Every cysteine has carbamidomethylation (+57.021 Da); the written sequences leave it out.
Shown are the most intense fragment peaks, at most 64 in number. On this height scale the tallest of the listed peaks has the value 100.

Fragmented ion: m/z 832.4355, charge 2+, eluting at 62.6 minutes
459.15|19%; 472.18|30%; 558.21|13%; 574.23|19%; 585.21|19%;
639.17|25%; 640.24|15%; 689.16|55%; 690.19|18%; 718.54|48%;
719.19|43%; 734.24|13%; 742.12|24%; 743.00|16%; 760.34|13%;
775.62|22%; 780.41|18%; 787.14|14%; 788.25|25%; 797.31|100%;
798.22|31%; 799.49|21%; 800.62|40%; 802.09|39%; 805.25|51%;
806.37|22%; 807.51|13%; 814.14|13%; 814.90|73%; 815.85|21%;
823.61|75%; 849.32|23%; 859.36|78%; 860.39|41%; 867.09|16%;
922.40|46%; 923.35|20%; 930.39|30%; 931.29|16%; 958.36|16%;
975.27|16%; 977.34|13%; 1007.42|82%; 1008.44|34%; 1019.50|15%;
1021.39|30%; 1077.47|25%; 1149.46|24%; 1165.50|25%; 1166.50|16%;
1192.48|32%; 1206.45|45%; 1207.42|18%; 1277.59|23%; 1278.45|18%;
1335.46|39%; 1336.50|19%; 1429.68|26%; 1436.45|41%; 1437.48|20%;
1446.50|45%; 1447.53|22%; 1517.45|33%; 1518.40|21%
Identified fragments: y5 459.15 | y6 558.21 | y9 922.40 | y10 1021.39 | y11 1149.46 | y12 1277.59 | y12++ 639.17 | y13++ 689.16 | b7 742.12 | b9 1019.50 | b14 1446.50 | b15 1517.45 | b14-NH3 1429.68 | parent-H2O++ 823.61 | y9 13C 923.35 | y12 13C 1278.45 | b14 13C 1447.53 | b15 13C 1518.40
Peptide matches:
- GQ(deam)TVQQVYNSVGALAK (60%)
- GQTVQ(deam)QVYNSVGALAK (30%)
Positional isomers that this scan does not fully resolve.
Measured neutral mass: 1662.856 Da

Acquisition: Protein digestion was performed with trypsin. Fragmented by CID. MS2 resolution: low (0.5 m/z tolerance).